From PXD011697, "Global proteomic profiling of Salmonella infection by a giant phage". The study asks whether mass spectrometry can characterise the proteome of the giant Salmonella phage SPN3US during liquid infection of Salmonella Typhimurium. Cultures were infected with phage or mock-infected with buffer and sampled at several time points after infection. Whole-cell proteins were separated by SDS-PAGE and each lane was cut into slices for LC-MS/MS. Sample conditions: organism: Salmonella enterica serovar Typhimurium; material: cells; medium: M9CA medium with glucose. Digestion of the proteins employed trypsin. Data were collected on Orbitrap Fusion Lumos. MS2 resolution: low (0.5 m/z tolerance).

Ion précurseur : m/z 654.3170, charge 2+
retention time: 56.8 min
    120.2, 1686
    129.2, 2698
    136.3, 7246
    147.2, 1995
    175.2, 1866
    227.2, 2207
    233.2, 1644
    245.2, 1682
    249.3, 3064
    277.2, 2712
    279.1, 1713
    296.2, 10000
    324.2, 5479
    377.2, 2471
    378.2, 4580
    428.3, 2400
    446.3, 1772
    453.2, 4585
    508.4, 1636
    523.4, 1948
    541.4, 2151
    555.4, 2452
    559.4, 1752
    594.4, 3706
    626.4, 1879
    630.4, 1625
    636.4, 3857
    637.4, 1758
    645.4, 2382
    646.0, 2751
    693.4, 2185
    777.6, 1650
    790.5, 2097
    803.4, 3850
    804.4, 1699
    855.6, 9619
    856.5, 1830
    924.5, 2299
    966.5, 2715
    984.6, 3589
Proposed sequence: C[+57.0215]YEPQALLEGK (0.99)
Chemical formula: C57H90N14O19S
Explained intensity: 50%
Cleavages seen: 6 of 10
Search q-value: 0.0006
Neutral mass: 1306.619 Da
Stretches of unproven order: C1-Y2, P4-Q5, L8-G10
Marked peaks: 129.2 is y_1-H2O+, 136.3 is imm(Y), 147.2 is y_1+, 296.2 is a_2+, 324.2 is b_2+, 428.3 is y_4-H2O+ or y_8++, 446.3 is y_4+, 453.2 is b_3+, 541.4 is y_5-H2O+, 559.4 is y_5+, 630.4 is y_6+, 645.4 is prec-H2O++, 855.6 is y_8+, 856.5 is y_8+ iso1, 984.6 is y_9+